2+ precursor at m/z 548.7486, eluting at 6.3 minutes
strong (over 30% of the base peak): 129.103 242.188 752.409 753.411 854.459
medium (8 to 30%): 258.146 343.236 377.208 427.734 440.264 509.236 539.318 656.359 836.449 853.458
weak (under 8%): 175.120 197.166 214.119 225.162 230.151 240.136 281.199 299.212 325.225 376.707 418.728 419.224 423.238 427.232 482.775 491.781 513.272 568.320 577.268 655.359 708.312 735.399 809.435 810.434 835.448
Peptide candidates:
1. MEKMPGM(+15.99)EK 0.80
2. MEKM(+15.99)PGMEK 0.05
Taxon: Acididesulfobacillus acetoxydans; Measured neutral mass: 1095.483 Da
Peak annotations (first sequence): 129.103 y1-H2O | 258.146 y2-H2O | 577.268 y5 | 708.312 y6
Probably co-isolated: LKTPSQPPAR, charge 2, m/z 547.82; its peaks: 175.120 y1 | 242.188 b2 | 343.236 b3 | 440.264 y4 | 568.320 y5 | 752.409 y7 | 853.458 y8

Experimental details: The sample derives from Acididesulfobacillus acetoxydans. Sample details: strain: DSM 29876; material: cells; medium: anoxic basal medium with glycerol and yeast extract; time: mid-exponential phase; treatment: sulfate as electron acceptor (20 mM sulfate). The enzyme used for digestion was trypsin. Fragmentation: HCD; instrument: Orbitrap Exploris 480.